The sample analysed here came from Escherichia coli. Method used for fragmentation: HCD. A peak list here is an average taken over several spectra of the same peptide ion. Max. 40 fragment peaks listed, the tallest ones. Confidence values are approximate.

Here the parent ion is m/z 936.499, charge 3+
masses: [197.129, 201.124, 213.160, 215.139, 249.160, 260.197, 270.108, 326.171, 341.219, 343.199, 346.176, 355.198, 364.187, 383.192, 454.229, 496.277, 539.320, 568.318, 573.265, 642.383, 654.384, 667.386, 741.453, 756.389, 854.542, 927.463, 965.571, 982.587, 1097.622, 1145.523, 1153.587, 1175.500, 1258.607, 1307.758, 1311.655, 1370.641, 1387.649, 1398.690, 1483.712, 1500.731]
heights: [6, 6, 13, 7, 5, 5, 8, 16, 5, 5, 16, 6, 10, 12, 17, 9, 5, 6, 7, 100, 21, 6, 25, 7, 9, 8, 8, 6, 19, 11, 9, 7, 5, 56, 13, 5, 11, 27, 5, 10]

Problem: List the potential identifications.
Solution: VINDKGENGW[+31.9898]LEIPIDQLVPGDIIK
Match confidence: secure
Could also be: nothing close

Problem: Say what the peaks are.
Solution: {"197.13": "internal VP", "213.16": "b2", "260.20": "y2", "270.11": "internal PGD", "326.17": "internal PID", "341.22": "internal QLV", "383.19": "internal PGDI", "454.23": "internal PIDQ", "496.28": "internal PGDII", "573.27": "b10^2+", "642.38": "y6", "654.38": "y12^2+", "741.45": "y7", "756.39": "b7", "854.54": "y8", "965.57": "y9-NH3", "982.59": "y9", "1097.62": "y10", "1145.52": "b10", "1258.61": "b11", "1307.76": "y12", "1387.65": "b12", "1483.71": "b13-NH3", "1500.73": "b13"}

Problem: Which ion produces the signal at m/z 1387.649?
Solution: The peak at m/z 1387.649 belongs to b12, i.e. the first 12 residues (VINDKGENGWLE), charge 1+.

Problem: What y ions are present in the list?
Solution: y2, y6, y7, y8, y9, y10 and y12.

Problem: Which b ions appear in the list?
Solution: b2, b7, b10, b11, b12 and b13.

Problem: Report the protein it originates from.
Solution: Magnesium-transporting ATPase, P-type 1 (mgtA, P0ABB8), residues 162 to 186.